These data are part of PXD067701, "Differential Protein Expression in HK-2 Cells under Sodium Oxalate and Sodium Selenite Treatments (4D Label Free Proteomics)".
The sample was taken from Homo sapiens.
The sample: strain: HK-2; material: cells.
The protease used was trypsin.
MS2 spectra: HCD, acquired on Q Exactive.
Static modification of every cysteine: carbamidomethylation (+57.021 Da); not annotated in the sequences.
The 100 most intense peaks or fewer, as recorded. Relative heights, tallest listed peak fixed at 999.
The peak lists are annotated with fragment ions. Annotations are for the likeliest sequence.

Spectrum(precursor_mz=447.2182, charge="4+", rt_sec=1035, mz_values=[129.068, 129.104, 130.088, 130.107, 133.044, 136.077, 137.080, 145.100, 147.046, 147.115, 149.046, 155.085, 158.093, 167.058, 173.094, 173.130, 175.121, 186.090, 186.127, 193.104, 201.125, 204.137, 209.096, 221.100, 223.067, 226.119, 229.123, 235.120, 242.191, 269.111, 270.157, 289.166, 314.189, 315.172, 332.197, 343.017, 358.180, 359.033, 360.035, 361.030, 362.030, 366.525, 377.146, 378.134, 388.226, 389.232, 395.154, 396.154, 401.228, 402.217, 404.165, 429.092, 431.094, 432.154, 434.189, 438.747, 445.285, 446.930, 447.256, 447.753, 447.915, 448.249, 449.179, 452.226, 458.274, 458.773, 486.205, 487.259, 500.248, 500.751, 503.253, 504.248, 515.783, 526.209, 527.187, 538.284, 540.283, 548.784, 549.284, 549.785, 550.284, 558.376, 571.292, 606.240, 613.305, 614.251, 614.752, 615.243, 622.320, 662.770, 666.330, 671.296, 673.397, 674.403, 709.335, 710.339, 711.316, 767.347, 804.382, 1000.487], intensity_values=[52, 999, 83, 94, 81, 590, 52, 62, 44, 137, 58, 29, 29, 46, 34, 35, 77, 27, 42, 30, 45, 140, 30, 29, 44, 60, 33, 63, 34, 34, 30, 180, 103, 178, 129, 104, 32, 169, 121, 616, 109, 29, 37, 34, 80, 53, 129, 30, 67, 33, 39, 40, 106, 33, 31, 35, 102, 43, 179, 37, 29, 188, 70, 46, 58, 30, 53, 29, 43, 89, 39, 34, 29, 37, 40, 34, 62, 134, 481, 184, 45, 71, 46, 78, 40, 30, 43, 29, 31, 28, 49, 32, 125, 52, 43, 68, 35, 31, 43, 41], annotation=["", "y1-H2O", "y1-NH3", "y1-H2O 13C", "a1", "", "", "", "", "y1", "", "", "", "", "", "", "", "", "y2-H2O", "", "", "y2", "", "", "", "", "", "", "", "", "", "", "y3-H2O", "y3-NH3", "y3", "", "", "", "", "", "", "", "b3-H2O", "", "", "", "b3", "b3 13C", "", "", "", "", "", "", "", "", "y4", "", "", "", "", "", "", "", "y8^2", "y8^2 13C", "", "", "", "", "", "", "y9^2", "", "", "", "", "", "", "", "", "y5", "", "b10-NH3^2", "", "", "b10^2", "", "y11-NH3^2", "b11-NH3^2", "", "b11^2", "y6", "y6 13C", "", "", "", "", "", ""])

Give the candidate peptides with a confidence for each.
CPHMTEDNKDLIQGK [99%]

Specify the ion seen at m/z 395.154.
Peak at m/z 395.154, assigned b3: the first 3 residues (CPH), charge 1+.